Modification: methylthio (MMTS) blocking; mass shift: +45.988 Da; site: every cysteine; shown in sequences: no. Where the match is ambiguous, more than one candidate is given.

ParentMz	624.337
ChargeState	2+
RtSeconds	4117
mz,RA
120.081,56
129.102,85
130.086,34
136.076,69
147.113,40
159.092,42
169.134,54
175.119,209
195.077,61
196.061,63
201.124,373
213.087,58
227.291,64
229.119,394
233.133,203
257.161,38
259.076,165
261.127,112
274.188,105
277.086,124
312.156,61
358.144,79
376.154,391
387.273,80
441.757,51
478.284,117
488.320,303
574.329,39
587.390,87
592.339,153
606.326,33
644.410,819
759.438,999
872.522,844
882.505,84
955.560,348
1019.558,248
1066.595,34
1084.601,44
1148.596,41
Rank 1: VEM[Oxidation]LDGVTIVR
Confidence: very strong
PTMs: oxidation on M3 | Chemical formula: C53H94N14O18S | Calculated monoisotopic mass: 1246.6591 Da | Bond coverage: 10 of 10 | Measured neutral mass: 1246.659 Da
Fragment assignments: 175.12 y1, 201.12 a2, 229.12 b2, 233.13 internal-M[Oxidation]L-CO, 257.16 y2-NH3, 259.08 internal-EM[Oxidation]-H2O, 261.13 internal-M[Oxidation]L, 274.19 y2, 277.09 internal-EM[Oxidation], 312.16 b3-CH4SO, 358.14 b3-H2O, 376.15 b3, 387.27 y3, 488.32 y4, 587.39 y5, 592.34 precursor-CH4SO++, 644.41 y6, 759.44 y7, 872.52 y8, 955.56 y9-CH4SO, 1019.56 y9, 1084.60 y10-CH4SO, 1148.60 y10

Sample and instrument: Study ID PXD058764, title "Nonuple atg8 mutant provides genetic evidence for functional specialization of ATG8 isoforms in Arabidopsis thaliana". The sample was obtained from Arabidopsis thaliana. Conditions of this sample: strain: Col-0; material: seedlings, 7-day-old; extract: streptavidin pull-down of biotinylated proteins, on-bead trypsin digest. The digesting enzyme was trypsin. Data were collected with HCD fragmentation on Orbitrap Exploris 480.